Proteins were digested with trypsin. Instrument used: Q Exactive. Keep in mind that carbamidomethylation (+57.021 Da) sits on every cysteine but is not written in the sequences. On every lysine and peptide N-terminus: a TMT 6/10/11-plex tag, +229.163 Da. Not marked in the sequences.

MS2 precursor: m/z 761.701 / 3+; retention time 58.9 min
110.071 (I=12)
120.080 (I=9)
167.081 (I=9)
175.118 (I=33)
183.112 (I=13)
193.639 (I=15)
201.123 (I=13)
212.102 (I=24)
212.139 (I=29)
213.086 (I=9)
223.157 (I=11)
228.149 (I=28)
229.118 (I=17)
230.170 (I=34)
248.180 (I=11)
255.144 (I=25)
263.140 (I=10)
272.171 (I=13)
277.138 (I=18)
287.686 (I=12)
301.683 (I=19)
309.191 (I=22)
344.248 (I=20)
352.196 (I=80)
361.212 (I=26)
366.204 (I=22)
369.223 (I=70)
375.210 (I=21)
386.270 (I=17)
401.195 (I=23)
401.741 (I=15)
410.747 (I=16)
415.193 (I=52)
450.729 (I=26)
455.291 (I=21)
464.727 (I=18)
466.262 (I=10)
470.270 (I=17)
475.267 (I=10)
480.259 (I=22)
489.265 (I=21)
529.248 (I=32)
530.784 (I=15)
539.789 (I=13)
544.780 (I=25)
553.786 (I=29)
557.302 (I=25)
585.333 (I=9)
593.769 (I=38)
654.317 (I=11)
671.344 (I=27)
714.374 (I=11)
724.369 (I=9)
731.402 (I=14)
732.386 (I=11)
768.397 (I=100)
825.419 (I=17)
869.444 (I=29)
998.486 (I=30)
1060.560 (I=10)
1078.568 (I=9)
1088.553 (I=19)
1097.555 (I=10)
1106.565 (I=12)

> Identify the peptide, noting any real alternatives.
RS(+79.97)FEVEEVETPNSTPPR, 99%

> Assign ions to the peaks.
y1 = 175.118, y2 = 272.171, y3 = 369.223, y4 = 470.270, y5 = 557.302, y6 = 671.344, y7 = 768.397, y8 = 869.444, y9 = 998.486, y10 = 1097.555, b1 = 386.270, b1^2+ = 193.639, b2^2+ = 277.138, b4^2+ = 415.193, b5^2+ = 464.727, b6^2+ = 529.248, b7^2+ = 593.769, y2-NH3 = 255.144, y3-NH3 = 352.196, y6-NH3 = 654.317, b2-H3PO4 = 455.291, b2-H3PO4^2+ = 228.149, b3-H3PO4^2+ = 301.683, b4-H3PO4 = 731.402, b4-H3PO4^2+ = 366.204, b6-H3PO4^2+ = 480.259, b7-H3PO4 = 1088.553, b7-H3PO4^2+ = 544.780, internal EV-CO = 201.123, internal PN = 212.102, internal EV = 229.118, immonium F = 120.080, whole tag = 230.170

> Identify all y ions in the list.
y1, y2, y3, y4, y5, y6, y7, y8, y9 and y10.

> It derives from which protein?
Septin-9 (SEPTIN9, Q9UHD8), residues 29 to 45.